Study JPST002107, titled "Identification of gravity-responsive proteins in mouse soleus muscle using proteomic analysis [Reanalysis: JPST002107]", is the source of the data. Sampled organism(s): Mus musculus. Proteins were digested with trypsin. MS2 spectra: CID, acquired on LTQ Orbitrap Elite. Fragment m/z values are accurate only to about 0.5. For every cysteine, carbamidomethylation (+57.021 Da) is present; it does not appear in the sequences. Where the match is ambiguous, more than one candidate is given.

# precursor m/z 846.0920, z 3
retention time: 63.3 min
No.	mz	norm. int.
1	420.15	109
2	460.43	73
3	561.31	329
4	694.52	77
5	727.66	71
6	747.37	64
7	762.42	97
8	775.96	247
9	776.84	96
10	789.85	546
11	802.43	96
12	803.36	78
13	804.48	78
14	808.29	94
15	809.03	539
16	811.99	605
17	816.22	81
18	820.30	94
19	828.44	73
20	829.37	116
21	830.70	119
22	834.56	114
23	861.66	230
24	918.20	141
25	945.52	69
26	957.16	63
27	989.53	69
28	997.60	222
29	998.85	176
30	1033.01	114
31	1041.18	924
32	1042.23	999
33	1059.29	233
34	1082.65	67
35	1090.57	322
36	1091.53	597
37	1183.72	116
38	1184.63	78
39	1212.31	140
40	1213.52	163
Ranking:
* LGGEVSCLVAGTKCDKVVQDLCK (99%)
PTMs: only the fixed ones
Elemental formula: C105H182N30O36S3
Precursor error: +1.8 ppm
Intensity explained: 41%
Backbone bonds with an ion: 11 of 22
Protein's organism: Mus musculus
Measured neutral mass: 2535.254 Da
Order taken from the database: G3-E4, C7-L8, V9-A10, T12-D15, K16-V17, V18-D20, L21-K23
Explained peaks: y3 420.15, y18+++ 694.52, y19+++ 727.66, y12++ 747.37, y6 762.42, y13++ 775.96, y21+++ 789.85, y14-H2O++ or y22-H2O+++ 802.43, b8 816.22, b16-H2O++ 829.37, y8 989.53, y17++ 997.60, y18++ 1041.18, b20++ 1059.29, y19++ 1090.57, y21++ 1183.72, y22++ 1212.31